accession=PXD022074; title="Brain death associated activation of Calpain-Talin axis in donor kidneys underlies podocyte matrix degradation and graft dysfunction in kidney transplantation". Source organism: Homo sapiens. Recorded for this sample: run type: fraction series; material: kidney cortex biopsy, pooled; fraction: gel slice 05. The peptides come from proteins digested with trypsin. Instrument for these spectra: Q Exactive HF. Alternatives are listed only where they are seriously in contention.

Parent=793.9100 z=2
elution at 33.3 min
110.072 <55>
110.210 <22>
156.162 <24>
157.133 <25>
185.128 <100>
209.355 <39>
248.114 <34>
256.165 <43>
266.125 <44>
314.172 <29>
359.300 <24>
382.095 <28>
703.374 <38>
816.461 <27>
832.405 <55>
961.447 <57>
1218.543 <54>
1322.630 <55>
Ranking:
- LAALEQEEAEAREK (prob. 90%)
Modified residues: none
Monoisotopic mass: 1585.7948 Da
Precursor mass error: +6.7 ppm
Explained intensity: 49%
Bond coverage: 6 of 13
Species: Homo sapiens
Measured neutral mass: 1585.805 Da
Peak labels:
703.37,y6
832.41,y7
961.45,y8
1218.54,y10
185.13,b2
256.17,b3
157.13,a2